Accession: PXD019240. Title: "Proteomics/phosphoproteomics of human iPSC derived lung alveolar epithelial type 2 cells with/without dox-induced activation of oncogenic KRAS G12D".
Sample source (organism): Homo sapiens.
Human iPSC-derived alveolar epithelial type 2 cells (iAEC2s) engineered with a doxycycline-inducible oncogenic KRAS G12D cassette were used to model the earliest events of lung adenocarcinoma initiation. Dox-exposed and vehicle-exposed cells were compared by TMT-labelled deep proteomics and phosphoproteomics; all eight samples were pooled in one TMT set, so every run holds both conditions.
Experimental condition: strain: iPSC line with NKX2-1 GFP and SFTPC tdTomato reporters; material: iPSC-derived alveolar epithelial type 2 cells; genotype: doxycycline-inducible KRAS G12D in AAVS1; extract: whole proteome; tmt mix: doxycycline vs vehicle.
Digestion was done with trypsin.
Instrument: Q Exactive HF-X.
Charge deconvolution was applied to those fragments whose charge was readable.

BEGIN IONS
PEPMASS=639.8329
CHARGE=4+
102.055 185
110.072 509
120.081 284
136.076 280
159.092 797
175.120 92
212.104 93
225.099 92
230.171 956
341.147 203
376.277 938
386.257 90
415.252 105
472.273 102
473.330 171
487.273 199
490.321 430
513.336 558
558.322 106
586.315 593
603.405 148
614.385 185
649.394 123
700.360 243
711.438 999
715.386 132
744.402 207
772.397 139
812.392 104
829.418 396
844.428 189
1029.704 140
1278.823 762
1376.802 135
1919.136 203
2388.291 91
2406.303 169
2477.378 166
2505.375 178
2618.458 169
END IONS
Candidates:
#1 [TMT6plex]-GQGNWGPPGGEMTFSIPTHK[TMT6plex] (confidence 0.90)
Formula: C109[13C]8H176N28[15N]2O32S
Precursor error: +1.1 ppm
Intensity explained: 64%
Protein match: Far upstream element-binding protein 2 (KHSRP, Q92945)
Taxon: Homo sapiens
Residues whose order the peaks leave open: G1-Q2, P7-I16
Fragment matches:
* 376.277 = y1
* 513.336 = y2
* 614.385 = y3
* 711.438 = y4
* 415.252 = b2
* 472.273 = b3
* 586.315 = b4
* 772.397 = b5
* 829.418 = b6
* 812.392 = b6-NH3
* 558.322 = a4
* 744.402 = a5
* 212.104 = PGG internal
* 341.147 = PGGE internal
* 102.055 = immonium E
* 110.072 = immonium H
* 120.081 = immonium F
* 159.092 = immonium W
* 230.171 = whole tag